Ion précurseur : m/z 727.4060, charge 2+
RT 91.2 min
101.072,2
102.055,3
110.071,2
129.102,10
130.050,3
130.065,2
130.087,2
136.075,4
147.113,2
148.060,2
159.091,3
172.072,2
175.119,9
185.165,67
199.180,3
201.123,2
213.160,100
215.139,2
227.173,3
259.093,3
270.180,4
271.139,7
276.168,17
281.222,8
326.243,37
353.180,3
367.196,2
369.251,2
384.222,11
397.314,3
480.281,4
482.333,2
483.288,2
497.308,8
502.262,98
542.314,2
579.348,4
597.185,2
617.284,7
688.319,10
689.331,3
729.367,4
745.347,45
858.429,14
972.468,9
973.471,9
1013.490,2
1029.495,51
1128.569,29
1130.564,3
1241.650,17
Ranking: {"VIIVGNLGADPETR": "99%"}
PTMs: none
Elemental formula: C63H108N18O21
Precursor neutral mass: 1452.797 Da
Residues whose order the peaks leave open: V1-I2, P11-E12
Assignments: 102.055 imm E | 172.072 int. GN | 175.119 y1 | 185.165 a2 | 199.180 int. II-CO | 213.160 b2 | 227.173 int. II | 270.180 int. IVG | 271.139 int. VGN | 276.168 y2 | 326.243 b3 | 384.222 int. IVGN | 482.333 b5 | 502.262 y4 | 579.348 b6-NH3 | 617.284 y5 | 688.319 y6 | 745.347 y7 | 858.429 y8 | 972.468 y9 | 973.471 y9 13C | 1029.495 y10 | 1128.569 y11 | 1241.650 y12

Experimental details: The proteins had been digested by trypsin. Acquired on Q Exactive HF with HCD.